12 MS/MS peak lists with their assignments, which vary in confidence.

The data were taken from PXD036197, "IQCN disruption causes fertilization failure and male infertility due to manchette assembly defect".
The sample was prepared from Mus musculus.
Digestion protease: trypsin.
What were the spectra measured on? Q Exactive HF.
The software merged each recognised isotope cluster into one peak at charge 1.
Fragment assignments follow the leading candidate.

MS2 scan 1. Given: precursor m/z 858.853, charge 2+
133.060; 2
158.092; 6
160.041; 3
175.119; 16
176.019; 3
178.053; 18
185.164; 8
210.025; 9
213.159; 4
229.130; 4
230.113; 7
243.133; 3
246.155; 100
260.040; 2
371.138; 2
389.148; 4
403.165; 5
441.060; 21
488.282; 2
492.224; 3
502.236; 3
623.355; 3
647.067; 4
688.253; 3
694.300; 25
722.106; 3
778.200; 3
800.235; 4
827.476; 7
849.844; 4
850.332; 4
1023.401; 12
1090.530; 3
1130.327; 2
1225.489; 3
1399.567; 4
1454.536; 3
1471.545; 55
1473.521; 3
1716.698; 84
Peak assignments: y1-NH3 158.092; y1 175.119; a2 185.164; b2 213.159; y2-NH3 229.130; y2 246.155; y4 492.224; b6 694.300; parent-H2O++ 849.844; parent-NH3++ 850.332; y9 1023.401; b11 1225.489; b13 1471.545; parent 1716.698
Top hit: VIENTDGSEEEMDAR with a sodium ion in place of a proton (+21.982 Da); the site is not settled, probability 35%; else other, probability 65%

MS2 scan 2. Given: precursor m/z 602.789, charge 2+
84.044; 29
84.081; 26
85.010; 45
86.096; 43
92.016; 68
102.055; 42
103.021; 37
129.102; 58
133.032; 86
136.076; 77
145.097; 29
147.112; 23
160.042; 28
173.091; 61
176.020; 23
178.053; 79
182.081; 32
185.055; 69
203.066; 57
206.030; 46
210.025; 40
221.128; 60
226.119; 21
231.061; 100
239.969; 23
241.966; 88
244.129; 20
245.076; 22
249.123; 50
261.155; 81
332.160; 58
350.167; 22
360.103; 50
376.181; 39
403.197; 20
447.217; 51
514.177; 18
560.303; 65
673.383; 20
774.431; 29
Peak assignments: imm(E-H2O) 84.044; imm(K-NH3) 84.081; imm(L/I) 86.096; imm(E) 102.055; y1-H2O 129.102; y1 147.112; a2 203.066; b2 231.061; y2-NH3 244.129; y2 261.155; b3 360.103; y3 376.181; y4 447.217; b5-H2O 514.177; y5 560.303; y6 673.383; y7 774.431
Top hit: DDEATILADNK, probability 99%

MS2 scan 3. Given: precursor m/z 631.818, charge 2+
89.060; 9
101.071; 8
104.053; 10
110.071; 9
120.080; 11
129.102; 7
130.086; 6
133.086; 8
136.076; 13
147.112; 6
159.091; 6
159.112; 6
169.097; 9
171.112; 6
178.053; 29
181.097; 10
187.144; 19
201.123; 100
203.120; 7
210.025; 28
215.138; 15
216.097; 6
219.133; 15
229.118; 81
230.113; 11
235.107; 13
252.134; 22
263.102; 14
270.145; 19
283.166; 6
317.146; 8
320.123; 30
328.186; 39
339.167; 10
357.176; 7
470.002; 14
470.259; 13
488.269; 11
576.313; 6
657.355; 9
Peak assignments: imm(Q) 101.071; imm(M) 104.053; internal-PA 169.097; internal-TL-CO 187.144; a2 201.123; internal-TL 215.138; internal-QS 216.097; y2 219.133; b2 229.118; internal-TQ 230.113; internal-PAT-H2O 252.134; internal-PAT 270.145; internal-TQS 317.146; b3 328.186; internal-SPAT 357.176; y5-H2O 470.259; y5 488.269
Top hit: DIVMTQSPATLS, probability 60%; else other, probability 40%

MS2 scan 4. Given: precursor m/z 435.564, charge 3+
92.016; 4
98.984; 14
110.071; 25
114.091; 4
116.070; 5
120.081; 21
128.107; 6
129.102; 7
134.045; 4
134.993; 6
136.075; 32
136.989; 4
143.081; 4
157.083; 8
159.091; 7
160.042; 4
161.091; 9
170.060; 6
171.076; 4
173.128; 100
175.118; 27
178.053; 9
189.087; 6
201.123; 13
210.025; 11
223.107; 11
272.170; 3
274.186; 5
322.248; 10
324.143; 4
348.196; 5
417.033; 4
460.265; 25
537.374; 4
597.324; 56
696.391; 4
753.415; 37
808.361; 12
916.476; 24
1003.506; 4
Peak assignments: imm(H) 110.071; imm(Y) 136.075; imm(W) 159.091; internal-TS-CO 161.091; internal-TS-H2O 171.076; a2 173.128; y1 175.118; internal-TS 189.087; b2 201.123; y2 274.186; internal-HW 324.143; y3 460.265; y4 597.324; y5 696.391; y6 753.415; y7 916.476; y8 1003.506
Top hit: SLTSYGVHWVR, probability 99%

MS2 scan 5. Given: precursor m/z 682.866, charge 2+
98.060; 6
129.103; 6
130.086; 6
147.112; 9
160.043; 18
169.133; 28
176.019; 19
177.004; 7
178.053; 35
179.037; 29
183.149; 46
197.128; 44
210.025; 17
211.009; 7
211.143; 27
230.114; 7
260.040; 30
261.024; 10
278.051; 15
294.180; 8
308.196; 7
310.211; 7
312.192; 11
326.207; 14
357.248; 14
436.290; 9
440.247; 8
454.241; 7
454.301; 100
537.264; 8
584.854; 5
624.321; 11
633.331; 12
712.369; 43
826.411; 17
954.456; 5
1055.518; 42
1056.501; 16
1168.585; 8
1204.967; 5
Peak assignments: no assignments
Top hit: none found

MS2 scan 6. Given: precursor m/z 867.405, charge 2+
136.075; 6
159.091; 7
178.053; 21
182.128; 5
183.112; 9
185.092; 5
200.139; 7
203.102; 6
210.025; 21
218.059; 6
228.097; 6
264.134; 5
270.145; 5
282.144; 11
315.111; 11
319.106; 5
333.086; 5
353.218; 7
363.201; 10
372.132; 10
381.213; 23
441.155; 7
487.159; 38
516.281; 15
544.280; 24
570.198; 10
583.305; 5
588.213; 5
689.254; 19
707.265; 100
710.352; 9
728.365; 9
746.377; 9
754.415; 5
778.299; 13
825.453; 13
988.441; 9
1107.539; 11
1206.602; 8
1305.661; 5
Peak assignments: imm(Y) 136.075; b2-H2O 185.092; b2 203.102; b3-H2O 282.144; internal-PGC[+57.0215] 315.111; internal-C[+57.0215]GD 333.086; internal-PGC[+57.0215]G 372.132; internal-PPSV 381.213; internal-PGC[+57.0215]GD 487.159; b6 583.305; y7-H2O 689.254; y7 707.265; b7-H2O 728.365; b7 746.377; y8 778.299; y10 988.441
Top hit: TTPPSVYPLAPGC[+57.0215]GDTT, probability 90%

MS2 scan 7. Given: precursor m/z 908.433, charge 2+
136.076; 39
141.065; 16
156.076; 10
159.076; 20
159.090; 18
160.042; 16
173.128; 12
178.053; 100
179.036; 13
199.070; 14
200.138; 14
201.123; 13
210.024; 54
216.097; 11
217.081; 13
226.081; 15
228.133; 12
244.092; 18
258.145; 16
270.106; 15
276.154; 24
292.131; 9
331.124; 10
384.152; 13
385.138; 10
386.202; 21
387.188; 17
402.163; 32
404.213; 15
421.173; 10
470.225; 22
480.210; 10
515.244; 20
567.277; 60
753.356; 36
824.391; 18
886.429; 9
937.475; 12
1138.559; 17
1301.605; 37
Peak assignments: imm(Y) 136.076; b2-H2O 141.065; b2 159.076; imm(W) 159.090; internal-SE-H2O 199.070; internal-NI-CO 200.138; internal-EN-CO 216.097; internal-SE 217.081; internal-EN-H2O 226.081; internal-NI 228.133; internal-EN 244.092; y2-H2O 258.145; b3-H2O 270.106; y2 276.154; internal-YQ 292.131; internal-SEN 331.124; b4-H2O 384.152; b4-NH3 385.138; y3-H2O 386.202; y3-NH3 387.188; b4 402.163; y3 404.213; internal-YQQ[+0.9840] 421.173; b5 515.244; y4 567.277; y5 753.356; y6 824.391; y7 937.475; y9 1138.559; y10 1301.605
Top hit: ASENIYSNLAWYQQ[+0.9840]K, probability 98%

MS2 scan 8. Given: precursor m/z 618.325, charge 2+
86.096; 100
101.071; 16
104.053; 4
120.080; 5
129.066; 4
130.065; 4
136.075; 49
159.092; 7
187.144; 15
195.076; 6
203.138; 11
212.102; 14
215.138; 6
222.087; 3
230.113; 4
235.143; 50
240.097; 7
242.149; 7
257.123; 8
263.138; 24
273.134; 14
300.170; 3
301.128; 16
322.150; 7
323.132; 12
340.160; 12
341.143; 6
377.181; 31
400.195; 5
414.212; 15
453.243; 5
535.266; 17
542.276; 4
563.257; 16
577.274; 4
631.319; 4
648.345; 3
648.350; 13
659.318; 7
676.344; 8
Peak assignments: imm(L/I) 86.096; imm(Q) 101.071; imm(Y) 136.075; imm(W) 159.092; internal-TI-CO 187.144; y2 203.138; internal-QT-H2O 212.102; internal-TI 215.138; internal-QT 230.113; a2 235.143; internal-IQ 242.149; internal-QQ 257.123; b2 263.138; internal-NW-CO 273.134; internal-WI 300.170; internal-NW 301.128; b3 377.181; internal-VNW 400.195; internal-NWI 414.212; a4 535.266; b4 563.257; a5 648.350; b5-NH3 659.318; b5 676.344
Top hit: YVNWIQQTIA, probability 98%

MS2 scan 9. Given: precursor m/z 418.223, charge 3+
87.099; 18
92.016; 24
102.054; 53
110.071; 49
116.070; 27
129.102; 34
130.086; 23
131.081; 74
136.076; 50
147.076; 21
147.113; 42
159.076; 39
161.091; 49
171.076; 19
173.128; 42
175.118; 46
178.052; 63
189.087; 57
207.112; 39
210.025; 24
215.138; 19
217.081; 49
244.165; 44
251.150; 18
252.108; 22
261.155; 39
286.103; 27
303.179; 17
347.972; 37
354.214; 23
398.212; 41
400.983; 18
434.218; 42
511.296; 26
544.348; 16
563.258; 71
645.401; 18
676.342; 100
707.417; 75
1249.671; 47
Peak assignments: imm(E) 102.054; imm(H) 110.071; y1-H2O 129.102; y1-NH3 130.086; y2++ 131.081; y1 147.113; a2 173.128; y2 261.155; y6++ 354.214; y3 398.212; y4 511.296; y6 707.417
Top hit: ISSEEPVLHNK, probability 99%

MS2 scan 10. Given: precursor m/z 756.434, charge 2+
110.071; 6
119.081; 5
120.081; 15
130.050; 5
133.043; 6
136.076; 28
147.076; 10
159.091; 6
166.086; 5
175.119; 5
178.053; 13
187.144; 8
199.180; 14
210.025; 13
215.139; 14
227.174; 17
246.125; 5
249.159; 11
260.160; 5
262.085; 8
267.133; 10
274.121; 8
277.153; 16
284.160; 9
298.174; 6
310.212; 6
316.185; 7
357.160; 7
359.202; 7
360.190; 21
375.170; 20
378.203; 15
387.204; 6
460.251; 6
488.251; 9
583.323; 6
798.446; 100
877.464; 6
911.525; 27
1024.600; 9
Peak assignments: imm(C(cam)) 133.043; y1 175.119; internal-LT-CO 187.144; a2 199.180; internal-LT 215.139; b2 227.174; internal-C[+57.0215]L-CO 246.125; internal-TC[+57.0215] 262.085; internal-C[+57.0215]L 274.121; b3-H2O 310.212; internal-LTC[+57.0215]-H2O 357.160; y3 359.202; internal-LTC[+57.0215] 375.170; internal-C[+57.0215]LL 387.204; y4 460.251; b4 488.251; b5-H2O 583.323; y7 798.446; y8 911.525; y9 1024.600
Top hit: ILTC[+57.0215]LLPQLTSPR, probability 99%

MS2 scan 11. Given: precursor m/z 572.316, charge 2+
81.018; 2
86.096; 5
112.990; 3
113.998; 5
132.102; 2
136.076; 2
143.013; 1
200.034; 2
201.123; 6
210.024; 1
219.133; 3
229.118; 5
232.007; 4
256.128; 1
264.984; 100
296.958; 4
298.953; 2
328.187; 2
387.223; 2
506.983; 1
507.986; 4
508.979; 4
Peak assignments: imm(L/I) 86.096; y1 132.102; a2 201.123; y2 219.133; b2 229.118; b3 328.187; y4 387.223
Top hit: DIVLTQSPASL, probability 90%

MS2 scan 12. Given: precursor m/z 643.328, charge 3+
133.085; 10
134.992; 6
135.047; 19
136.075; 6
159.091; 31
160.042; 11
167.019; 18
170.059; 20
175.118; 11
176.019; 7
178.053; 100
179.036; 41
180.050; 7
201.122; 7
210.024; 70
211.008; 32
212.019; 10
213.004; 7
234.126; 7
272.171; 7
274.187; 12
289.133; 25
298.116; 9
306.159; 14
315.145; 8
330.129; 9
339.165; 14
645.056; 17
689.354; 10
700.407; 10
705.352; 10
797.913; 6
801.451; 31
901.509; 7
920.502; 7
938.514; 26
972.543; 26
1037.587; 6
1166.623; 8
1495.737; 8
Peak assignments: imm(W) 159.091; y1 175.118; y2 272.171; a2 306.159; internal-VDD 330.129; y6 700.407; y14++ 797.913; y7 801.451; y8-H2O 920.502; y8 938.514; y9 1037.587; y10 1166.623; y13 1495.737
Top hit: WFVDDVEVHTAQTKPR, probability 99%